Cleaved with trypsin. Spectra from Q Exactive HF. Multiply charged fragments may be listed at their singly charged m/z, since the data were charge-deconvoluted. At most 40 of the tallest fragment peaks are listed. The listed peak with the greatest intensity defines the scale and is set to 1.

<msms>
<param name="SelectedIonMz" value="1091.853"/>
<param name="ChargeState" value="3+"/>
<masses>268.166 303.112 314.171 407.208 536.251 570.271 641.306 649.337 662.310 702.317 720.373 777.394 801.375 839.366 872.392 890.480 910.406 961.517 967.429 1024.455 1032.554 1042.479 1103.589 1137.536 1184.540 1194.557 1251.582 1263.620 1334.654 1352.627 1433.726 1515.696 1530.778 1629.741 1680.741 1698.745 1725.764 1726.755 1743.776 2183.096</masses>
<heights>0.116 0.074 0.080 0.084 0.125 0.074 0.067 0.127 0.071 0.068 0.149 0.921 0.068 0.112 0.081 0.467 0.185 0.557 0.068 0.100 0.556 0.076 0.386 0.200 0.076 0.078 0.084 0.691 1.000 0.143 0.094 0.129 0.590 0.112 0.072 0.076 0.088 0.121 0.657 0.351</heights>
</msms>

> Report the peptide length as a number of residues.
The peptide is 34 residues long.

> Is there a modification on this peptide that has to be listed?
Yes. Modification entry: carbamidomethylation on C23.

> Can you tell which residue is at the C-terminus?
R (arginine).

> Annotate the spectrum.
407.208 y3+ +TMR, 536.251 y4+ +E, 649.337 y5+ +I, 720.373 y6+ +A, 777.394 y7+ +G, 890.480 y8+ +L, 961.517 y9+ +A, 1032.554 y10+ +A, 1103.589 y11+ +A, 1263.620 y12+ +C[+57.0215], 1334.654 y13+ +A, 1433.726 y14+ +V, 1530.778 y15+ +P, 314.171 b3+ +AEI, 702.317 b7+, 839.366 b8+ +H, 910.406 b9+ +A, 967.429 b10+ +G, 1024.455 b11+ +G, 1137.536 b12+ +L, 1194.557 b13+ +G, 1251.582 b14+ +G, 1352.627 b15+ +T, 1515.696 b16+ +Y, 1629.741 b18+ +GG, 1743.776 b19+ +N, 872.392 b19++, 1725.764 b19-H2O+, 1726.755 b19-NH3+, 268.166 internal PVA, 303.112 internal AC[+57.0215]A, 570.271 internal PVAC[+57.0215]AA

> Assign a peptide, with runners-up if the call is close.
* AEIMDAAHAGGLGGTYGGNPVAC[+57.0215]AAALGAIETMR (confidence 0.99)

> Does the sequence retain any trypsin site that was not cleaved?
No missed cleavages.